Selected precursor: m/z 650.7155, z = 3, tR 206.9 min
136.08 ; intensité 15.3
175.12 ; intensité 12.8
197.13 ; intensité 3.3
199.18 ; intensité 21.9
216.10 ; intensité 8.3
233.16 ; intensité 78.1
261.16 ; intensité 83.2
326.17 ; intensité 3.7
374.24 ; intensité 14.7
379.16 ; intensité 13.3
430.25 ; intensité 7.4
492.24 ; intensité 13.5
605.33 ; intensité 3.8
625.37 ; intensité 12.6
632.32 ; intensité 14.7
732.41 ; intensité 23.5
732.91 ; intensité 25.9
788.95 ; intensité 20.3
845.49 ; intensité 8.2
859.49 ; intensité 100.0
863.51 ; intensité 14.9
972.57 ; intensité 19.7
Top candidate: LFIISQYLLPHHLLSR
ID confidence: 45%
Alternative assignments: LFILSQYLLPHHLLSR (45%)
Assignments, assuming the first: 175.12 y1, 625.37 y5, 859.49 y7, 430.25 y7++, 972.57 y8, 732.41 y12++, 788.95 y13++, 845.49 y14++, 261.16 b2, 374.24 b3, 233.16 a2, 216.10 int(SQ), 379.16 int(SQY), 492.24 int(ISQY), 136.08 immonium Y

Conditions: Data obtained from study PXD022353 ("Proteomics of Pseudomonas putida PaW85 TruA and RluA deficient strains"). The sample under study is from Pseudomonas putida KT2440. Recorded for this sample: strain: PaW85 (KT2440 isogenic); material: whole cells; genotype: rluA deletion; medium: M9 glucose + casamino acids; time: mid-log phase. The protein sample was treated with trypsin for digestion. MS/MS acquired on LTQ Orbitrap XL.